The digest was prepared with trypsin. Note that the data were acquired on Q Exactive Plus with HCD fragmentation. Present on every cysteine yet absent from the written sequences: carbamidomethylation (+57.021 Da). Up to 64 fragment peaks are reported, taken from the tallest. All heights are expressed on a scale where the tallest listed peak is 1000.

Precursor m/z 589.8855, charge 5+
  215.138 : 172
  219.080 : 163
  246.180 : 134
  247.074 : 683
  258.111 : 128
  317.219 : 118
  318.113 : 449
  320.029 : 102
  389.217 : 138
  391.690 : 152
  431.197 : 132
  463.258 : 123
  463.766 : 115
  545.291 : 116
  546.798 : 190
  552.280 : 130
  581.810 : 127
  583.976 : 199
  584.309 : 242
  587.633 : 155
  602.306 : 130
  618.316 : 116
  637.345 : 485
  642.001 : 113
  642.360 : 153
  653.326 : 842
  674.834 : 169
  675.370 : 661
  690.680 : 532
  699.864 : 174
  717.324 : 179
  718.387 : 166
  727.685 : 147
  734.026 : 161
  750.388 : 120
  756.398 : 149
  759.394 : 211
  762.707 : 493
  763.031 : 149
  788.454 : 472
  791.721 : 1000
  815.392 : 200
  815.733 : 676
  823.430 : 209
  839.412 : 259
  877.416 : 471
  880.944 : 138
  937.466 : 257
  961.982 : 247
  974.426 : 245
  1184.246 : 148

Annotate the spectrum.
246.180 y2 +VK
675.370 y7
788.454 y8 +L
463.258 y9++ +H
637.345 y12++ +GKY
759.394 y14++ +ED
823.430 y15++ +K
961.982 y17++ +YN
690.680 y18+++ +F
762.707 y20+++ +SE
791.721 y21+++ +S
815.392 y22+++ +A
877.416 y24+++ +DA
431.197 b4
750.388 y14-H2O++
219.080 int MD-CO
247.074 int MD
258.111 int DAA
318.113 int AMD

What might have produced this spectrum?
- LAMDAASSEFYNKEDGKYHLSGEGVVK, 99%

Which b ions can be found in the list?
b4.